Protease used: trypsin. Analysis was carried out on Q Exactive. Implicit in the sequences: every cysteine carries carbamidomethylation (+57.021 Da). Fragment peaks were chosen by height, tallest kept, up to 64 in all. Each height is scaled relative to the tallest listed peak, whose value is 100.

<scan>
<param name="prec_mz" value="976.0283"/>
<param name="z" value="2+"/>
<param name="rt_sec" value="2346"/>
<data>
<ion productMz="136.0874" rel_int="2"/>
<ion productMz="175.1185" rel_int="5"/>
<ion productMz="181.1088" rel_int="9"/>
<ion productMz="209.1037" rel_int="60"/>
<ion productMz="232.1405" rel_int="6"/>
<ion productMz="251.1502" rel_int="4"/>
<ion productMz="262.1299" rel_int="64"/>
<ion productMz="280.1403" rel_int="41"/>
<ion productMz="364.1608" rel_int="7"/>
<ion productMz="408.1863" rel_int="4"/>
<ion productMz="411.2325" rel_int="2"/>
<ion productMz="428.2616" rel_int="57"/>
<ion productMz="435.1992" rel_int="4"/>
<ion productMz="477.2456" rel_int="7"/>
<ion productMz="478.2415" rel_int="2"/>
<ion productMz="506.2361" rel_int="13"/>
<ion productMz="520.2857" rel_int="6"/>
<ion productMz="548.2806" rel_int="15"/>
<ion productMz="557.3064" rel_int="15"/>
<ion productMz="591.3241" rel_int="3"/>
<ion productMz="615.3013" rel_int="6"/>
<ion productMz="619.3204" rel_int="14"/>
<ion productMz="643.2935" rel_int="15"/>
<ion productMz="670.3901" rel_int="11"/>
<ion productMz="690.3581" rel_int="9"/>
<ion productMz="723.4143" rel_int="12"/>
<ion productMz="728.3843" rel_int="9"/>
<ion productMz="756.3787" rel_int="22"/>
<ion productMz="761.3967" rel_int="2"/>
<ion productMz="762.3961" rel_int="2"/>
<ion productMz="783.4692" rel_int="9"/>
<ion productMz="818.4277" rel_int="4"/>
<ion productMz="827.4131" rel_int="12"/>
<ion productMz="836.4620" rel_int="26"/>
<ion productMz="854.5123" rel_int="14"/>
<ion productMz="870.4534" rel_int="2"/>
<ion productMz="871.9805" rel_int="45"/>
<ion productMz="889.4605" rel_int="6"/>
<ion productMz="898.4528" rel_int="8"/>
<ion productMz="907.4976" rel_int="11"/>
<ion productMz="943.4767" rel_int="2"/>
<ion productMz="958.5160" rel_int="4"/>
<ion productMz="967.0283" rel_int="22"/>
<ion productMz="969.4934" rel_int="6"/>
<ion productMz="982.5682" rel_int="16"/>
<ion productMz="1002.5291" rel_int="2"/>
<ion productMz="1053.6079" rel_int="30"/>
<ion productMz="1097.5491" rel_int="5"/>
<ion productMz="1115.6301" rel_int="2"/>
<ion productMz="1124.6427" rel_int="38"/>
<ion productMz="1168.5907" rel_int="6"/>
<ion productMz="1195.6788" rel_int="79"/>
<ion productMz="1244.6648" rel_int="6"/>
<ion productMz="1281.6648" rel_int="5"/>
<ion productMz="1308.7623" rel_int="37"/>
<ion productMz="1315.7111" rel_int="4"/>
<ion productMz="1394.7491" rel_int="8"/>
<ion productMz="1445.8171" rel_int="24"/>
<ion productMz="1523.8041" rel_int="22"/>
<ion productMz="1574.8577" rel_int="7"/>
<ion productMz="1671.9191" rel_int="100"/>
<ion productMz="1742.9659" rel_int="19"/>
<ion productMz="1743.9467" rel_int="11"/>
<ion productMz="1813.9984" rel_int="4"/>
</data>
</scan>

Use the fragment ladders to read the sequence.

The precursor is at m/z 976.0283, its charge is 2+, and its neutral mass is 1950.042 Da.

y series, C-terminal residue first, counted from water plus a proton (19.018):
y1 175.1185: +156.1007 = R
y2 232.1405: +57.0220 = G
y4 428.2616: +196.1211 = possibly P + V (order not shown)
y5 557.3064: +129.0448 = E
y6 670.3901: +113.0837 = L/I
y7 783.4692: +113.0791 = L/I
y8 854.5123: +71.0431 = A
y9 982.5682: +128.0559 = Q
y10 1053.6079: +71.0397 = A
y11 1124.6427: +71.0348 = A
y12 1195.6788: +71.0361 = A
y13 1308.7623: +113.0835 = L/I
y14 1445.8171: +137.0548 = H
y15 1574.8577: +129.0406 = E
y16 1671.9191: +97.0614 = P
y17 1742.9659: +71.0468 = A
y18 1813.9984: +71.0325 = A
MH+ minus the last y ion: 137.05 = H

From a start of one proton (1.007), the b ions read from the N-terminal end:
b2 209.1037: +208.0964 = possibly A + H (order not shown)
b3 280.1403: +71.0366 = A
b5 506.2361: +226.0958 = possibly E + P (order not shown)
b6 643.2935: +137.0574 = H
b7 756.3787: +113.0852 = L/I
b8 827.4131: +71.0344 = A
b9 898.4528: +71.0397 = A
b10 969.4934: +71.0406 = A
b11 1097.5491: +128.0557 = Q
b12 1168.5907: +71.0416 = A
b13 1281.6648: +113.0741 = L/I
b14 1394.7491: +113.0843 = L/I
b15 1523.8041: +129.0550 = E

So far the sequence reads HAAPEHLAAAQALLE<gap 196.1211>GR, with masses in place of the unread parts. Each L may be isoleucine.

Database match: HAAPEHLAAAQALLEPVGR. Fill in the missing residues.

196.1211: PV, 196.121 by calculation
The peptide's calculated mass is 1950.044 Da.

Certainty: 99%
Interpreted peaks: 175.1185: y1 +R, 232.1405: y2 +G, 428.2616: y4 +PV, 557.3064: y5 +E, 670.3901: y6 +L, 783.4692: y7 +L, 854.5123: y8 +A, 982.5682: y9 +Q, 1053.6079: y10 +A, 1124.6427: y11 +A, 1195.6788: y12 +A, 1308.7623: y13 +L, 1445.8171: y14 +H, 723.4143: y14²⁺, 1574.8577: y15 +E, 1671.9191: y16 +P, 836.4620: y16²⁺, 1742.9659: y17 +A, 871.9805: y17²⁺, 1813.9984: y18 +A, 907.4976: y18²⁺, 209.1037: b2 +HA, 280.1403: b3 +A, 506.2361: b5 +PE, 643.2935: b6 +H, 756.3787: b7 +L, 827.4131: b8 +A, 898.4528: b9 +A, 969.4934: b10 +A, 1097.5491: b11 +Q, 1168.5907: b12 +A, 1281.6648: b13 +L, 1394.7491: b14 +L, 1523.8041: b15 +E, 762.3961: b15²⁺, 411.2325: y4-NH3, 262.1299: b3-H2O, 181.1088: a2, 478.2415: a5, 615.3013: a6, 728.3843: a7, 870.4534: a9, 967.0283: p-H2O²⁺, 251.1502: int HL, 364.1608: int PEH, 435.1992: int APEH, 477.2456: int PEHL, 548.2806: int PEHLA, 619.3204: int PEHLAA